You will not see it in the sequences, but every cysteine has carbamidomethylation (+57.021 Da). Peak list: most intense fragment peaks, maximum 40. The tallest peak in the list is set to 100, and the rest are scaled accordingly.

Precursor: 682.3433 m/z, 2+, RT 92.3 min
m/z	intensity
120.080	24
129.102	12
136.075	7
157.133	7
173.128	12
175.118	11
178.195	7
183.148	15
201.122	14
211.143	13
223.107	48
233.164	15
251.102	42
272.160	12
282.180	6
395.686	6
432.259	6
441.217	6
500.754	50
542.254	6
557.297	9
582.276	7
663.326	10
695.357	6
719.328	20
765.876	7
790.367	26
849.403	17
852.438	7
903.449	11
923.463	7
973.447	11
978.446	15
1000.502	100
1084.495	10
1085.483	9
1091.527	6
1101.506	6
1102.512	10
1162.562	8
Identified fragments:
y1 +R 175.118
y5 719.328
y6 +A 790.367
y6^2+ 395.686
y7 +L 903.449
y8 +P 1000.502
y8^2+ 500.754
y9^2+ +L 557.297
b2 +SY 251.102
a2 223.107
internal LP-CO 183.148
internal LP 211.143
internal PLA 282.180
immonium F 120.080
immonium Y 136.075
Interpretation: SYLPLAHMFER - 99%
Mods: none
Mass error: -2.5 ppm
Matched intensity: 62%
Bonds covered: 6 of 10
Order not shown by the fragments: S1-Y2, H7-E10

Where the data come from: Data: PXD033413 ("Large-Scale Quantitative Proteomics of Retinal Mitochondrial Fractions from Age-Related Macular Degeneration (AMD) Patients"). The sample was obtained from Homo sapiens. enzyme=trypsin. Data were collected on Orbitrap Fusion Lumos.